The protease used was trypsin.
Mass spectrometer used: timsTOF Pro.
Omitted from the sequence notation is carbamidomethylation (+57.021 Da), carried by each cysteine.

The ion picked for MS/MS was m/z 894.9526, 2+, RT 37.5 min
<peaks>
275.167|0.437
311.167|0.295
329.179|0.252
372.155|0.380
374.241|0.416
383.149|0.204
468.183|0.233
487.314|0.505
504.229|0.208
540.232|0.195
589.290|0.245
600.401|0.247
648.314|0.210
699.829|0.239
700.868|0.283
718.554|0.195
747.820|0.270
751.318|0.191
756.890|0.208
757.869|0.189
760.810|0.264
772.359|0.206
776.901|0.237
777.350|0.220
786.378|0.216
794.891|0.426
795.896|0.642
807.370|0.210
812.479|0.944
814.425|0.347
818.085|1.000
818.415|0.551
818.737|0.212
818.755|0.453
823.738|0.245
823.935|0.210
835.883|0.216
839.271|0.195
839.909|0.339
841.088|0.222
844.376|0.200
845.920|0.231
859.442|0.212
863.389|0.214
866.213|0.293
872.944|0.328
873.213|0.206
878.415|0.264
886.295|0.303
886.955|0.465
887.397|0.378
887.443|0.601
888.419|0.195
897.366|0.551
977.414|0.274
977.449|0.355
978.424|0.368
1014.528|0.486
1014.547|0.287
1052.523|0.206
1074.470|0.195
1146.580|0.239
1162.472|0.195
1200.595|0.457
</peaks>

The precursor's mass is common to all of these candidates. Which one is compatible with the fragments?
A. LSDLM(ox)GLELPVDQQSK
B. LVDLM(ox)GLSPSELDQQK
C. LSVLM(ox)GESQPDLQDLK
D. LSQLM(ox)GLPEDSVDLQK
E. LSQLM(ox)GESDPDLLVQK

Chosen: E (LSQLM(ox)GESDPDLLVQK). Matching the b and y ions to the spectrum gives 1 for A, 1 for B, 1 for C, 5 for D and 12 for E.

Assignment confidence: 99%
Matched peaks: 275.167 [y2] | 311.167 [b3-H2O] | 329.179 [b3] | 374.241 [y3] | 487.314 [y4] | 589.290 [b5] | 600.401 [y5] | 786.378 [y14-NH3 2+] | 794.891 [y14 2+] | 812.479 [y7] | 844.376 [b8-H2O] | 977.414 [b9] | 1014.547 [y9] | 1074.470 [b10] | 1200.595 [y11]